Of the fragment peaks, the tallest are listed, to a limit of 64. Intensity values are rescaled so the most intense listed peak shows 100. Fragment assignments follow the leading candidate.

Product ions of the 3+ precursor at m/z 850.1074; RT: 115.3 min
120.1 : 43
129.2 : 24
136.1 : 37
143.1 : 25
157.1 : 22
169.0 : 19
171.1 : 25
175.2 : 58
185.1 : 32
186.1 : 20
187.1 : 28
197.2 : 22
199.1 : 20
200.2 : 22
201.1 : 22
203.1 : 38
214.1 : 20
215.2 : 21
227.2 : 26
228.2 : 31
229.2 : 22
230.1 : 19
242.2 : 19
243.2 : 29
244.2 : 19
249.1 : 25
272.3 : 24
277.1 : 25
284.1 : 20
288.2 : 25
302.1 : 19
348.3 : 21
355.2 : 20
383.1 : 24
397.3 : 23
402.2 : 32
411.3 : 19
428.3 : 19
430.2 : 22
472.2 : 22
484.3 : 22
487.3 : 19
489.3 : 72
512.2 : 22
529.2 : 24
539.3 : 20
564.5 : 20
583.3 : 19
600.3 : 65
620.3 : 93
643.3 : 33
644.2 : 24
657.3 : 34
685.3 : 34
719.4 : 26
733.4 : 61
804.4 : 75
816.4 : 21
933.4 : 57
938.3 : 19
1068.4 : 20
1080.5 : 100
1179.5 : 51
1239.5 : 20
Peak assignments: 288.2 = y2 +LR; 402.2 = y3 +N; 489.3 = y4 +S; 620.3 = y5 +M; 733.4 = y6 +L; 804.4 = y7 +A; 933.4 = y8 +E; 1080.5 = y9 +F; 1179.5 = y10 +V; 203.1 = b2 +AM; 302.1 = b3 +V; 430.2 = b4 +Q; 487.3 = b5 +G; 600.3 = b6 +I; 685.3 = b13²⁺; 157.1 = y1-H2O; 185.1 = b2-H2O; 284.1 = b3-H2O; 583.3 = b6-NH3; 175.2 = y1 or a2; 472.2 = y4-NH3 or b9²⁺; 1239.5 = y22²⁺ or b12-NH3; 120.1 = immonium F
Putative peptide: AMVQGITQNNAQIVFEALMSNLR
Match probability: 99%
Lower-ranked matches: n/a
Mods: none | Intensity explained: 51% | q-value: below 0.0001 | Precursor neutral mass: 2547.300 Da

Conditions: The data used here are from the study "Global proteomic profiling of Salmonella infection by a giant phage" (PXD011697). The sample was taken from Salmonella phage SPN3US. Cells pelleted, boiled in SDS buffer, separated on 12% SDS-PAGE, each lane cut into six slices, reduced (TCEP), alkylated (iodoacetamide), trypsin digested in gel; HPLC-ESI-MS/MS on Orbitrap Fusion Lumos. Recorded for this sample: material: cells; medium: M9CA medium with glucose. Protein cleavage by trypsin. The instrument used was Orbitrap Fusion Lumos. MS2 resolution: low (0.5 m/z tolerance).